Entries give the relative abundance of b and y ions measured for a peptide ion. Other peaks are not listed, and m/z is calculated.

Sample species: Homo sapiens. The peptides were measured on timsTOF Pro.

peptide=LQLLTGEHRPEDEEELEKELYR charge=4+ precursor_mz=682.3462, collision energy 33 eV
(242.150 74%) <b2>;
(338.182 9%) <y2>;
(354.706 34%) <y5++>;
(355.234 98%) <b3>;
(419.227 36%) <y6++>;
(451.266 57%) <y3>;
(468.318 17%) <b4>;
(475.769 41%) <y7++>;
(524.799 50%) <b9++>;
(540.290 41%) <y8++>;
(569.366 38%) <b5>;
(580.309 100%) <y4>;
(604.812 19%) <y9++>;
(669.333 48%) <y10++>;
(708.404 49%) <y5>;
(726.846 44%) <y11++>;
(759.881 41%) <b13++>;
(791.368 60%) <y12++>;
(824.402 24%) <b14++>;
(837.446 55%) <y6>;
(839.894 22%) <y13++>;
(888.924 20%) <b15++>;
(917.945 23%) <y14++>;
(945.466 38%) <b16++>;
(950.531 38%) <y7>;
(986.474 22%) <y15++>;
(1009.987 9%) <b17++>;
(1048.590 9%) <b9>;
(1050.995 27%) <y16++>;
(1079.506 41%) <y17++>;
(1079.573 41%) <y8>;
(1130.030 61%) <y18++>;
(1186.572 8%) <y19++>;
(1208.616 38%) <y9>;
(1337.658 21%) <y10>;
(1452.685 31%) <y11>

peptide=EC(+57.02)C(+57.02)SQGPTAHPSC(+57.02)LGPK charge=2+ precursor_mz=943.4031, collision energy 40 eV
(290.081 22%) <b2>;
(665.202 22%) <b5>;
(758.387 24%) <y7>;
(895.445 24%) <y8>;
(1164.583 100%) <y11>

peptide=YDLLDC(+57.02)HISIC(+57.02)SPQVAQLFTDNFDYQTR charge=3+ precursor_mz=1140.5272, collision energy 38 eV
(404.225 12%) <y3>;
(567.289 24%) <y4>;
(620.293 51%) <b5>;
(653.789 65%) <y10++>;
(682.315 10%) <y5>;
(774.360 100%) <y12++>;
(851.882 45%) <b14++>;
(859.413 71%) <y14++>;
(901.416 26%) <b15++>;
(923.442 61%) <y15++>;
(936.935 21%) <b16++>;
(943.427 39%) <y7>;
(971.968 36%) <y16++>;
(1000.964 81%) <b17++>;
(1015.484 56%) <y17++>;
(1030.466 14%) <b8>;
(1057.506 41%) <b18++>;
(1058.454 12%) <y8>;
(1095.500 47%) <y18++>;
(1131.040 10%) <b19++>;
(1159.501 43%) <y9>;
(1181.564 47%) <b20++>;
(1306.570 41%) <y10>;
(1508.678 46%) <b25++>

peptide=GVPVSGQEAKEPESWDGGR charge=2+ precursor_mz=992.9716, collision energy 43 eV
(289.162 100%) <y3>;
(404.189 84%) <y4>;
(590.268 42%) <y5>;
(677.300 61%) <y6>;
(754.373 49%) <b8>;
(825.410 52%) <b9>;
(903.396 65%) <y8>;
(953.505 30%) <b10>;
(1160.533 51%) <y10>